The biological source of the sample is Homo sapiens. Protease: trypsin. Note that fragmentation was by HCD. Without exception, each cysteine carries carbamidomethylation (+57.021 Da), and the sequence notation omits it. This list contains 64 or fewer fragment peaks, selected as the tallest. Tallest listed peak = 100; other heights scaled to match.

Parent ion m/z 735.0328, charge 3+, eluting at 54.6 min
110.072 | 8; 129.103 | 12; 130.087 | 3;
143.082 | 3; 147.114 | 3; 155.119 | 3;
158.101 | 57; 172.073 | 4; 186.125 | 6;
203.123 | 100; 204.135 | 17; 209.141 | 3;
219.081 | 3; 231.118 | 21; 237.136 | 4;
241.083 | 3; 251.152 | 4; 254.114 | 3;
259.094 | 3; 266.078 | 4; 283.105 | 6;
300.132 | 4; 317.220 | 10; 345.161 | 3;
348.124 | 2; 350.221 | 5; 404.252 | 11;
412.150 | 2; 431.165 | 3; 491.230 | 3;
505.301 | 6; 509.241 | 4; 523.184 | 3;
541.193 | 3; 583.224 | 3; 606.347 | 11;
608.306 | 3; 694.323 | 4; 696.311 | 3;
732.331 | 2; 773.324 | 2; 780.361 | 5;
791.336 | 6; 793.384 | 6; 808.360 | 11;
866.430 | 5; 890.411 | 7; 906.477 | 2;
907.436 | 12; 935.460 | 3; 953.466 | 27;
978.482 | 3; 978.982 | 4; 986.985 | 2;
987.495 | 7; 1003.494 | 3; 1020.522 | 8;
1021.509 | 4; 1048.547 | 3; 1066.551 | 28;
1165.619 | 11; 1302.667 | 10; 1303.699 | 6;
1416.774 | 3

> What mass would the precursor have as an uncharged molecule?
2202.077 Da, which is the difference m/z − 1.00728 multiplied by 3.

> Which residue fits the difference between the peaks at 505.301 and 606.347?
It works out to 101.046, which fits threonine (T) (residue mass 101.048).

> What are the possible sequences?
MVNGQEELHVISMETTSIGK
Posterior probability: 99%

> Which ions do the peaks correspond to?
* 147.114 = y1
* 204.135 = y2
* 317.220 = y3
* 404.252 = y4
* 505.301 = y5
* 606.347 = y6
* 866.430 = y8
* 953.466 = y9
* 1066.551 = y10
* 1165.619 = y11
* 1302.667 = y12
* 986.985 = y18 2+
* 231.118 = b2
* 345.161 = b3
* 129.103 = y1-H2O
* 130.087 = y1-NH3
* 186.125 = y2-H2O
* 935.460 = y9-H2O
* 1048.547 = y10-H2O
* 978.482 = y18-NH3 2+
* 203.123 = a2
* 172.073 = int(NG)
* 209.141 = int(HV-CO)
* 219.081 = int(SM)
* 237.136 = int(HV)
* 241.083 = int(EE-H2O)
* 251.152 = int(LH)
* 259.094 = int(EE)
* 300.132 = int(NGQ)
* 348.124 = int(SME)
* 350.221 = int(LHV)
* 509.241 = int(EELH)
* 110.072 = imm(H)
* 978.982 = y18-NH3 2+ iso1

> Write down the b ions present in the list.
b2 and b3.